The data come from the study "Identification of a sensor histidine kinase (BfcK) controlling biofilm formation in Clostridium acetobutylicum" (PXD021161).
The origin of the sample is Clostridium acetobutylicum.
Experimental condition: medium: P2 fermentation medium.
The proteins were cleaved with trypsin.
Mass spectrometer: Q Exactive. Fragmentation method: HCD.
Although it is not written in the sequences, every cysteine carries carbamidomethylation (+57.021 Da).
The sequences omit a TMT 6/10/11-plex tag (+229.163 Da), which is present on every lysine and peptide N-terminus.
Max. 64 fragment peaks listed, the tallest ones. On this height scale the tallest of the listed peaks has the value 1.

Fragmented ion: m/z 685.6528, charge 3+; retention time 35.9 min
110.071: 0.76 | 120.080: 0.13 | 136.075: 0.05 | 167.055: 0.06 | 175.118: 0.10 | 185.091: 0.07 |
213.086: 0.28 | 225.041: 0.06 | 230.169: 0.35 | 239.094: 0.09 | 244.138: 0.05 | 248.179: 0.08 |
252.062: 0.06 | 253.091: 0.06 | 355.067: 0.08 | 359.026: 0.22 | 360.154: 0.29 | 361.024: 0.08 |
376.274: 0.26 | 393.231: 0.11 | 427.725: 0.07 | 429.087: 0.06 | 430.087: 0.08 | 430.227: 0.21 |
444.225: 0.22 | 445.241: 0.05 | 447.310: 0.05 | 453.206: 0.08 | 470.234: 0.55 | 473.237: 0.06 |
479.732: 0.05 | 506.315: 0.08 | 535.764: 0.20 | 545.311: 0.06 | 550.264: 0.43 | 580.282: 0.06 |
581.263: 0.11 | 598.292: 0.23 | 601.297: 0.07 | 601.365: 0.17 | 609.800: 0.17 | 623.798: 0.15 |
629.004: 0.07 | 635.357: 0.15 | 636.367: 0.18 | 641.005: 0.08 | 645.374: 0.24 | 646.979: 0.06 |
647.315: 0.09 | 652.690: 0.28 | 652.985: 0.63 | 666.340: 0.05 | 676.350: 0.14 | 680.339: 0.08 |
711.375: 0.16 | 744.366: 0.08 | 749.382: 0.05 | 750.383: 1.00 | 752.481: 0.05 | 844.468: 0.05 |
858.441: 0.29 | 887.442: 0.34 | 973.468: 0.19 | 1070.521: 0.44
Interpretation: YIEDHPDFIQPES[Phospho]R
Match confidence: 0.99
PTMs: phosphorylation on S13; Calculated mass: 2053.9349 Da; Intensity explained: 68%; Bonds covered: 10 of 13; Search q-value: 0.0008; Source protein: Methionine--tRNA ligase (metG, Q97EW5); Position in protein: 175-188; Species: Clostridium acetobutylicum
Annotation:
| m/z | ion |
|---|---|
| 175.118 | y1 |
| 393.231 | b1 |
| 506.315 | b2 |
| 635.357 | b3 |
| 750.383 | b4 |
| 887.442 | b5 |
| 444.225 | b5^2+ |
| 550.264 | b7^2+ |
| 623.798 | b8^2+ |
| 680.339 | b9^2+ |
| 744.366 | b10^2+ |
| 244.138 | y2-98 |
| 470.234 | y4-98 |
| 598.292 | y5-98 |
| 711.375 | y6-98 |
| 858.441 | y7-98 |
| 973.468 | y8-98 |
| 1070.521 | y9-98 |
| 535.764 | y9-98^2+ |
| 652.985 | precursor-98^3+ |
| 185.091 | int PD-28 |
| 213.086 | int PD |
| 253.091 | int DH |
| 360.154 | int PDF |
| 473.237 | int PDFI |
| 601.297 | int PDFIQ |
| 110.071 | imm(H) |
| 120.080 | imm(F) |
| 136.075 | imm(Y) |
| 230.169 | cleaved tag |